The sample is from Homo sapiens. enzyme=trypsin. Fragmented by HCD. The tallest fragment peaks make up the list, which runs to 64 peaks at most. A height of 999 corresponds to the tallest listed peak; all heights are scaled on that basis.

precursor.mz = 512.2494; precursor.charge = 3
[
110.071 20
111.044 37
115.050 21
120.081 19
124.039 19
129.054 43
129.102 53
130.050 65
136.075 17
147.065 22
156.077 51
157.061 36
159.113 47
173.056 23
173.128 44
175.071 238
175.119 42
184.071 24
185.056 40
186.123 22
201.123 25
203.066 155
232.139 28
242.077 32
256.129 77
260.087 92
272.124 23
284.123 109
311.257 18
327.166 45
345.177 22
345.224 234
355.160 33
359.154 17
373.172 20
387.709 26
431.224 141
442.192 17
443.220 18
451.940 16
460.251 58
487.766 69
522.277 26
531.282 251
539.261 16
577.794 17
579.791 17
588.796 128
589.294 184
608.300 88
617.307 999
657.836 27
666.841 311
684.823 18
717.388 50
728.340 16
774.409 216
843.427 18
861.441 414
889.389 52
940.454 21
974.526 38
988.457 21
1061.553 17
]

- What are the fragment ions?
  173.06 = GD internal | 173.13 = SL-28 internal | 175.07 = a2 | 175.12 = y1 | 185.06 = b2-18 | 186.12 = GK internal | 201.12 = SL internal | 203.07 = b2 | 232.14 = y2 | 242.08 = GDS-18 internal | 260.09 = GDS internal | 272.12 = VGD internal | 284.12 = b3-18 | 345.18 = SLSG internal | 345.22 = y3 | 355.16 = KED-18 internal | 359.15 = b4 | 373.17 = KED internal | 387.71 = y7^2 | 431.22 = y8^2 | 443.22 = y4-17 | 460.25 = y4 | 487.77 = y9^2 | 522.28 = y10-18^2 | 531.28 = y10^2 | 579.79 = y11-18^2 | 588.80 = y11^2 | 589.29 = y5 | 608.30 = y12-18^2 | 617.31 = y12^2 | 657.84 = y13-18^2 | 666.84 = y13^2 | 717.39 = y6 | 774.41 = y7 | 843.43 = y8-18 | 861.44 = y8 | 974.53 = y9 | 1061.55 = y10

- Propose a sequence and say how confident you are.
  DSVGDSLSGKEDLGR
Probability correct: 99%